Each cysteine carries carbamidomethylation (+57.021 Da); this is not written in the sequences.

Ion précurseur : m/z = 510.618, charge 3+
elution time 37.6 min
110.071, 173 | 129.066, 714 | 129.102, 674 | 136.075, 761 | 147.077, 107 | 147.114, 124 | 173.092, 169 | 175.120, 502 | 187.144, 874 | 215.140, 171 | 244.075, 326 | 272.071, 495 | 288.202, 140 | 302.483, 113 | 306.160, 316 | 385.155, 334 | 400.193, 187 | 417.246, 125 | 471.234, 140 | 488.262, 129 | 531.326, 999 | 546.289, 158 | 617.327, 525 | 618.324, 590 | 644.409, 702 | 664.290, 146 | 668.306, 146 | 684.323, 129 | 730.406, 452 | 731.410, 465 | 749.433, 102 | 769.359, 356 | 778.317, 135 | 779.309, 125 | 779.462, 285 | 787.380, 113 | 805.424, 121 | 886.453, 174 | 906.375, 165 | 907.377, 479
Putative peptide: RGADAQSTVIGVVTR 90%
Modifications: none; Share of listed intensity explained: 26%; Bonds covered: 6 of 14; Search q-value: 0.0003; Observed mass: 1528.832 Da
Peak identities:
175.120: y1
400.193: b4
471.234: b5
531.326: y5
644.409: y6
668.306: b7-H2O
769.359: b8-H2O
787.380: b8
886.453: b9

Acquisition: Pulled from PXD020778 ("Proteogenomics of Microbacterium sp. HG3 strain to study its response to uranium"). The sample was obtained from Microbacterium sp. Enzymatic digestion was performed using trypsin. MS/MS acquired on Q Exactive HF.